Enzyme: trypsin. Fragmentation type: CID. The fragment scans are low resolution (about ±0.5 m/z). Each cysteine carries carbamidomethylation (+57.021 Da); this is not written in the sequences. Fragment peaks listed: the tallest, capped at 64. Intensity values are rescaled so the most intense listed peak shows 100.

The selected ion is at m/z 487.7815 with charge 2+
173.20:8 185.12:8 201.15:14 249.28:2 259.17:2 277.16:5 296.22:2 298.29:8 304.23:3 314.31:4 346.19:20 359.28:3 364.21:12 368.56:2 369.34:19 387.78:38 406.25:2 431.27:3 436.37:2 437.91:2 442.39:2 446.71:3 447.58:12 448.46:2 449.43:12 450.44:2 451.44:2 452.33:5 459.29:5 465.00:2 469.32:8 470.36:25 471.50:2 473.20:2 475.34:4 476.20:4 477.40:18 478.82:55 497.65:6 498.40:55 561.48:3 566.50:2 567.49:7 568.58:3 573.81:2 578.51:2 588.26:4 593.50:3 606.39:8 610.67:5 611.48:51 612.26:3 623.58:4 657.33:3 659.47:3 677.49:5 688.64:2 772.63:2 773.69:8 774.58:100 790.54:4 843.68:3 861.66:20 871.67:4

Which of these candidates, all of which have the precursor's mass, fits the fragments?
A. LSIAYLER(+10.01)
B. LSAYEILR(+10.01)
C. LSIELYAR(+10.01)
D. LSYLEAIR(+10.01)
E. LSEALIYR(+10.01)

The answer is D.

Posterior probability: 99%
Marked peaks: y1 (185.12) | y2 (298.29) | y3 (369.34) | y4 (498.40) | y5 (611.48) | y6 (774.58) | y6^2 (387.78) | y7 (861.66) | b2 (201.15) | b3 (364.21) | b4 (477.40) | b5 (606.39) | b6 (677.49) | b7 (790.54) | y5-18 (593.50) | b3-18 (346.19) | b4-18 (459.29) | b6-18 (659.47) | a2 (173.20) | a4 (449.43) | parent-18^2 (478.82)